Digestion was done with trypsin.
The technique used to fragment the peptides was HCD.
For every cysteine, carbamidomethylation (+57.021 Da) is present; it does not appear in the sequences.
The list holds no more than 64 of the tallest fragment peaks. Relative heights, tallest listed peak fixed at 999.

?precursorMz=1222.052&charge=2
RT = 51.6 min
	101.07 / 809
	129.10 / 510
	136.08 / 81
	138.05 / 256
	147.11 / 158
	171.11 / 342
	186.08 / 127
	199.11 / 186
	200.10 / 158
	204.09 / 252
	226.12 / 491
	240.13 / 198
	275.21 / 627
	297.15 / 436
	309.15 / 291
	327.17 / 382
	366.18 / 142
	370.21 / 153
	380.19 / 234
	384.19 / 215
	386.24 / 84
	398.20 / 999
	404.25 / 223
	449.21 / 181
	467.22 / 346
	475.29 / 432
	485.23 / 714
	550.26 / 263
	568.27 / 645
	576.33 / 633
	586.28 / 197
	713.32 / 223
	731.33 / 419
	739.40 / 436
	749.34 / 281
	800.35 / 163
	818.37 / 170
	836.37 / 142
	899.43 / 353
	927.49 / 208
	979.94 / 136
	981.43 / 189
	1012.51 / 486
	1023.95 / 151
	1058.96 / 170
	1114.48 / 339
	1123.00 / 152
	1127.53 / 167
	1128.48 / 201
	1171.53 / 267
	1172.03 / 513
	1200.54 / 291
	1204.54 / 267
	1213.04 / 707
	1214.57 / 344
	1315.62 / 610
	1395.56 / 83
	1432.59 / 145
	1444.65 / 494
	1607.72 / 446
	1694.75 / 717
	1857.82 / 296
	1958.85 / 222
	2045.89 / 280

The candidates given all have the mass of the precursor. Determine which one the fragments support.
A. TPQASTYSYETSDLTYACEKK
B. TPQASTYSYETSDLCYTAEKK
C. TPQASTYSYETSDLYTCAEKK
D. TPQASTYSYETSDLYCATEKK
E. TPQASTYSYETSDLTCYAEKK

Option B.

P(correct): 99%
Identified fragments: y1+ (147.11); y2+ (275.21); y3+ (404.25); y4+ (475.29); y5+ (576.33); y6+ (739.40); y7+ (899.43); y8+ (1012.51); y9+ (1127.53); y10+ (1214.57); y11+ (1315.62); y12+ (1444.65); y13+ (1607.72); y14+ (1694.75); y15+ (1857.82); y16+ (1958.85); y16++ (979.94); y17+ (2045.89); y18++ (1058.96); y19++ (1123.00); y20++ (1171.53); b2+ (199.11); b3+ (327.17); b4+ (398.20); b5+ (485.23); b6+ (586.28); b7+ (749.34); b8+ (836.37); b10+ (1128.48); y1-H2O+ (129.10); y3-H2O+ (386.24); y19-NH3++ (1114.48); b3-H2O+ (309.15); b4-H2O+ (380.19); b5-H2O+ (467.22); b6-H2O+ (568.27); b7-H2O+ (731.33); b8-H2O+ (818.37); b9-H2O+ (981.43); a2+ (171.11); a4+ (370.21); prec-H2O++ (1213.04); internal-QA (200.10); internal-PQ (226.12); internal-PQA (297.15); internal-PQAS (384.19); imm Q (101.07); imm Y (136.08); y20++ 13C (1172.03)